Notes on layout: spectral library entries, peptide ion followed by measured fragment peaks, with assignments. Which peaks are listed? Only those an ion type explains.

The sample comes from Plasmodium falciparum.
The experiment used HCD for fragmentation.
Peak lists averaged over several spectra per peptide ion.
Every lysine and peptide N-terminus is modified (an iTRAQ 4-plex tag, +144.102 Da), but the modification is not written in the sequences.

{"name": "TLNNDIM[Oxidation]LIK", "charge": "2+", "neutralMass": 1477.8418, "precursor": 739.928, "data": [[145.109,277,"whole tag"],[218.162,250,"a1"],[246.158,299,"b1"],[261.126,26,"int. IM[Oxidation]"],[291.215,764,"y1"],[331.246,38,"a2"],[344.120,52,"int. NND"],[359.240,94,"b2"],[404.298,314,"y2"],[457.204,50,"int. LNND"],[473.284,153,"b3"],[517.383,190,"y3"],[559.333,38,"a4"],[587.327,133,"b4"],[600.420,291,"y4-CH4SO"],[664.420,71,"y4"],[684.344,34,"b5-H2O"],[685.327,77,"b5-NH3"],[702.354,544,"b5"],[707.929,999,"precursor-CH4SO^2+"],[713.504,198,"y5-CH4SO"],[730.923,58,"precursor-H2O^2+"],[731.417,98,"precursor-NH3^2+"],[777.503,71,"y5"],[787.442,78,"a6"],[815.438,213,"b6"],[828.532,84,"y6-CH4SO"],[892.531,44,"y6"],[898.476,148,"b7-CH4SO"],[942.574,91,"y7-CH4SO"],[962.473,126,"b7"],[1006.573,43,"y7"],[1011.559,60,"b8-CH4SO"],[1056.618,123,"y8-CH4SO"],[1075.558,69,"b8"],[1120.616,65,"y8"],[1169.701,106,"y9-CH4SO"],[1233.702,61,"y9"]]}
Confidence: 99%

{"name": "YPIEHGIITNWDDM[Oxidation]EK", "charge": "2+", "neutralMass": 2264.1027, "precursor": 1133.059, "data": [[110.072,263,"imm(H)"],[136.076,98,"imm(Y)"],[145.109,654,"whole tag"],[280.178,170,"a1"],[291.215,999,"y1"],[308.173,702,"b1"],[340.188,251,"int. PIE"],[402.247,135,"y2-H2O"],[420.260,221,"y2"],[421.257,117,"int. HGII"],[490.316,137,"a3"],[503.296,742,"y3-CH4SO"],[518.311,417,"b3"],[567.294,220,"y3"],[618.323,429,"y4-CH4SO"],[647.353,823,"b4"],[682.322,163,"y4"],[733.350,200,"y5-CH4SO"],[919.432,178,"y6-CH4SO"],[947.479,322,"y15-CH4SO^2+"],[979.479,115,"y15^2+"],[1033.469,113,"y7-CH4SO"],[1067.604,110,"b8"],[1101.063,350,"precursor-CH4SO^2+"],[1198.515,78,"y8"],[1554.768,144,"y12-CH4SO"]]}
Confidence: 99%